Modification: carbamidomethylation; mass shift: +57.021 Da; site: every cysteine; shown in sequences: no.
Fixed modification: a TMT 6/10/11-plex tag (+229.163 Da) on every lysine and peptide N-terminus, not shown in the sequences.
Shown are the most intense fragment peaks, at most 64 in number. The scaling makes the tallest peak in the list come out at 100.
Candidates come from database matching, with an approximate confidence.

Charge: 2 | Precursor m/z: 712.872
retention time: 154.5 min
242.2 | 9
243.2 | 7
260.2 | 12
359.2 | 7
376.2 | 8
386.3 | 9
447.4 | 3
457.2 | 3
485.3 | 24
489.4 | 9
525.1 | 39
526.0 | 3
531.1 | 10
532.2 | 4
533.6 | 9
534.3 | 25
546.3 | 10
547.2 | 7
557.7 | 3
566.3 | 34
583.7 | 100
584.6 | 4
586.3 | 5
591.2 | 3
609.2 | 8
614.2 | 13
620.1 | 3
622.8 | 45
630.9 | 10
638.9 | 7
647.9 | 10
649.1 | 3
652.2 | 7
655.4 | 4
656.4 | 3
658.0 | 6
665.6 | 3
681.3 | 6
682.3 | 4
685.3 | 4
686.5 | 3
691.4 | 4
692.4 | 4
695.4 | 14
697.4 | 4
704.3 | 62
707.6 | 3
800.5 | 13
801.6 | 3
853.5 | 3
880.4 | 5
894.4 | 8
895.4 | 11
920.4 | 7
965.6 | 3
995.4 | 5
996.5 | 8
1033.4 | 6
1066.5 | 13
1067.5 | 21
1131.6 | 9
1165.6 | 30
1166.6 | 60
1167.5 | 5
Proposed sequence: GCVYGQTAVQL - high, 99%
PTMs: only the fixed ones | Formula: C59[13C]4H102N15[15N]O19S | Theoretical neutral mass: 1423.7332 Da | Share of listed intensity explained: 21% | Cleavages seen: 6 of 10 | Source protein: Fatty-acid amide hydrolase 1 (Faah, P97612) | Position in protein: 268-278 | Taxon: Rattus norvegicus | Cleavage: one end was not made by the enzyme | Order taken from the database: G1-C2, Y4-Q6, Q10-L11
Ion assignments:
704.3  prec-H2O++
1165.6  b9
1066.5  b8
260.2  y2
546.3  b3
242.2  y2-H2O
894.4  b6
359.2  y3
681.3  a4
995.4  b7
691.4  b4-H2O
447.4  b2

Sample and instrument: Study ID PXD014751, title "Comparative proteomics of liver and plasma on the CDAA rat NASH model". Sample organism: Rattus norvegicus. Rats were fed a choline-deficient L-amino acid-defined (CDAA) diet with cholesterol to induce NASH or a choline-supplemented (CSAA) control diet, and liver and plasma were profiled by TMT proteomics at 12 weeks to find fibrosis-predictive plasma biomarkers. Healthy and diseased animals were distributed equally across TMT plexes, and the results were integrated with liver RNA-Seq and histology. Sample conditions: strain: Han Wistar (RjHan:WI); time: 12 weeks on diet; diet: CDAA and CSAA animals mixed in one TMT plex. The sample was digested using trypsin. Run on Orbitrap Fusion Lumos, fragmented with CID. Low-resolution MS/MS; allow 0.5 m/z on fragment masses.